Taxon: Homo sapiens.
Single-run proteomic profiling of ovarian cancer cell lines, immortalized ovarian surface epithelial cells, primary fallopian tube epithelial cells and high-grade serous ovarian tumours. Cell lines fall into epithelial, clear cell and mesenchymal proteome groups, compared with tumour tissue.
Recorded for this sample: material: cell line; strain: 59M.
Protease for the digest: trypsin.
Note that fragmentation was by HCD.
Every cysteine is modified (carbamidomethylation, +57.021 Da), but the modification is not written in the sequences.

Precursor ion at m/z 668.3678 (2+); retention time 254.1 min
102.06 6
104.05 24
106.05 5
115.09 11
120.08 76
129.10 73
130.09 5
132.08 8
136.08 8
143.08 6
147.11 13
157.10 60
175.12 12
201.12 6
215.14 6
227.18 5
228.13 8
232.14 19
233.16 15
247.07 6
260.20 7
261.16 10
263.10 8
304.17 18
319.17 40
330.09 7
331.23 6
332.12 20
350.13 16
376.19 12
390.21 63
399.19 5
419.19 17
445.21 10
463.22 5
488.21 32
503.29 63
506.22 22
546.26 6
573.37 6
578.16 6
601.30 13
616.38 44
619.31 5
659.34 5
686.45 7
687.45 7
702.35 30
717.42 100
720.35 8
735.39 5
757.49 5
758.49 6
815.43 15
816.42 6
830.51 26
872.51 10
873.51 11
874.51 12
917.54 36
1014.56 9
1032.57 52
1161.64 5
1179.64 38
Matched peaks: 175.12 -> y1 +R; 232.14 -> y2 +G; 319.17 -> y3 +S; 390.21 -> y4 +A; 503.29 -> y5 +L; 616.38 -> y6 +L; 717.42 -> y7 +T; 830.51 -> y8 +L; 917.54 -> y9 +S; 1032.57 -> y10 +D; 1179.64 -> y11 +F; 157.10 -> b1 +(carb)-L; 304.17 -> b2 +F; 419.19 -> b3 +D; 506.22 -> b4 +S; 619.31 -> b5 +L; 720.35 -> b6 +T; 1014.56 -> y10-H2O; 488.21 -> b4-H2O; 601.30 -> b5-H2O; 702.35 -> b6-H2O; 815.43 -> b7-H2O; 129.10 -> a1; 201.12 -> SL internal; 215.14 -> LT internal; 227.18 -> LL internal; 263.10 -> FD internal; 332.12 -> FDS-H2O internal; 350.13 -> FDS internal; 463.22 -> FDSL internal; 120.08 -> immonium F
Candidates, best first:
- (carb)-LFDSLTLLASGR 99%
PTMs: carbamylation on the N-terminus; Error: +1.2 ppm; Explained intensity: 78%; Source protein: Broad substrate specificity ATP-binding cassette transporter ABCG2 (ABCG2, Q9UNQ0); Protein positions: 252-263